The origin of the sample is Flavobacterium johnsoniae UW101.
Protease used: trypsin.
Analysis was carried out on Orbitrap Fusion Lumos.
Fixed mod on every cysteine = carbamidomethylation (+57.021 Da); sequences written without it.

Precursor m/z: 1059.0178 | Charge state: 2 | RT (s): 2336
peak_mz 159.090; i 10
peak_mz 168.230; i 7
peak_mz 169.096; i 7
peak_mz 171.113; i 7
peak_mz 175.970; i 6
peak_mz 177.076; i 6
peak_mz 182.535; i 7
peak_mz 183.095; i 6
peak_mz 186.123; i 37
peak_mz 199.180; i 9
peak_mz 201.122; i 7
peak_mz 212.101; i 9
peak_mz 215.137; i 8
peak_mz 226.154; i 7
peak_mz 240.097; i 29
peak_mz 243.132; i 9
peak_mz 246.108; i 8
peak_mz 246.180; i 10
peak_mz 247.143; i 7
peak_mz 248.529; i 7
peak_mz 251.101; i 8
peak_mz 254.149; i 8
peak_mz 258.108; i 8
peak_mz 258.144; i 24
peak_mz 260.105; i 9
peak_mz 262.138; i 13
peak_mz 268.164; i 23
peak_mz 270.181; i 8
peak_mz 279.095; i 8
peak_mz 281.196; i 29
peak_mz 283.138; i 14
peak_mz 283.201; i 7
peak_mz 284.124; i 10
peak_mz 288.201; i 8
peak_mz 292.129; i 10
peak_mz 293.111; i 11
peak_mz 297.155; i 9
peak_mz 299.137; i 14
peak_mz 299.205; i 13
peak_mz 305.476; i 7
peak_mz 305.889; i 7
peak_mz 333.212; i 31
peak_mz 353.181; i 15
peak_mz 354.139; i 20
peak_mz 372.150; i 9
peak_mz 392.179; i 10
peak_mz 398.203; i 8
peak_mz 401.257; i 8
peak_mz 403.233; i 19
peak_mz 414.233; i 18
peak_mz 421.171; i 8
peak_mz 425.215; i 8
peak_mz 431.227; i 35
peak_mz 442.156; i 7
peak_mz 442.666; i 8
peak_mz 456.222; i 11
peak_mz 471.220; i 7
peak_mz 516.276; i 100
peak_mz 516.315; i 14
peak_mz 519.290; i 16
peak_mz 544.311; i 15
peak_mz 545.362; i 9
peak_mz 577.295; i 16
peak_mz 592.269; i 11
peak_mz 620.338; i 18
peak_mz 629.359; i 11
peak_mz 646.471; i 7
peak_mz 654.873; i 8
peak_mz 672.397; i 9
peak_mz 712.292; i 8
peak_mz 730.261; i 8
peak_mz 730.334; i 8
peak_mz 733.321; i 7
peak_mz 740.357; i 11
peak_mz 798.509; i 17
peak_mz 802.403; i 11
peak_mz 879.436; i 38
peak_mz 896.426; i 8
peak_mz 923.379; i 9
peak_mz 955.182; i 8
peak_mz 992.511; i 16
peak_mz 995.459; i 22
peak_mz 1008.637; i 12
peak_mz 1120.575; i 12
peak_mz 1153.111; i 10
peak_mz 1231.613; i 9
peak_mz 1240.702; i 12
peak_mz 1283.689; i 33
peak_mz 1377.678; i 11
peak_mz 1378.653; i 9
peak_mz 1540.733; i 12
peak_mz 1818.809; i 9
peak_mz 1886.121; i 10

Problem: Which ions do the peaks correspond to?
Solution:
159.090  Imm-W
169.096  b(2)-NH3
186.123  b(2)
246.180  y(2)
281.196  b(3)-H2O
299.205  b(3)
333.212  y(3)
392.179  int(LDY)
414.233  b(4)
421.171  int(YEQ)
442.156  int(DYY)
519.290  y(4)
577.295  b(5)
620.338  y(5)
740.357  b(6)
879.436  y(7)
992.511  y(8)
1120.575  y(9)
1231.613  y(10)-NH3
1377.678  y(11)
1540.733  y(12)
1818.809  y(14)

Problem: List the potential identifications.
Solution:
* GKLDYYEQQIMQTWSVK | 99%
Probably co-isolated: EQNVSYIPLSAINGGNVVDK [z=2] - b(2) 258.108, y(2) 262.138, b(3) 372.150, b(4) 471.220, y(8) 802.403, y(13) 1283.689